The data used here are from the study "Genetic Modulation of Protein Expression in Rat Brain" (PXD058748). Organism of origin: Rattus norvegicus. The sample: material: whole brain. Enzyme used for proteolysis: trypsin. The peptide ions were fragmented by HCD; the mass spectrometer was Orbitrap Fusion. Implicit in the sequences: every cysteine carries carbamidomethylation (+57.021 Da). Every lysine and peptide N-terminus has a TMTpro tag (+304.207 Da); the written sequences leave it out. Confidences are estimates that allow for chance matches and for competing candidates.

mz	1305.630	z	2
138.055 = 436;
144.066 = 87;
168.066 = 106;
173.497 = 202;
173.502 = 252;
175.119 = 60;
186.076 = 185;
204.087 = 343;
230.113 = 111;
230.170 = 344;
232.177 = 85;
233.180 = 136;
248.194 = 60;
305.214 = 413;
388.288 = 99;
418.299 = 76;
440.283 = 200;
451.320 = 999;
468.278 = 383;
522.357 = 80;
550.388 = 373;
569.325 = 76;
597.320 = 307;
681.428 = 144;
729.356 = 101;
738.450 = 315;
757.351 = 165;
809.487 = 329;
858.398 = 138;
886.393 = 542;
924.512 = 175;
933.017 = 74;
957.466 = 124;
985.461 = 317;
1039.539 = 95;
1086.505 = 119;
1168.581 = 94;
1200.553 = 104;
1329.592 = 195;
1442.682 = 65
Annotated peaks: y1 +K (451.320), y2 +V (550.388), y3 +M (681.428), y4 +G (738.450), y5 +A (809.487), y6 +D (924.512), y7 +D (1039.539), y8 +E (1168.581), b1 +Y (468.278), b2 +E (597.320), b3 +C (757.351), b4 +E (886.393), b5 +V (985.461), b6 +T (1086.505), b7 +N (1200.553), b8 +E (1329.592), b9 +L (1442.682), a1 (440.283), a2 (569.325), a3 (729.356), a4 (858.398), a5 (957.466), tag ion (305.214)
Interpretation: YECEVTNELEDDAGMVK [0.99]
PTMs: only the fixed ones | Intensity explained: 68% | Bond coverage: 16 of 16 | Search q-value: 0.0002 | Species: Rattus norvegicus | Measured neutral mass: 2609.245 Da | Order not fixed by the main ion series: none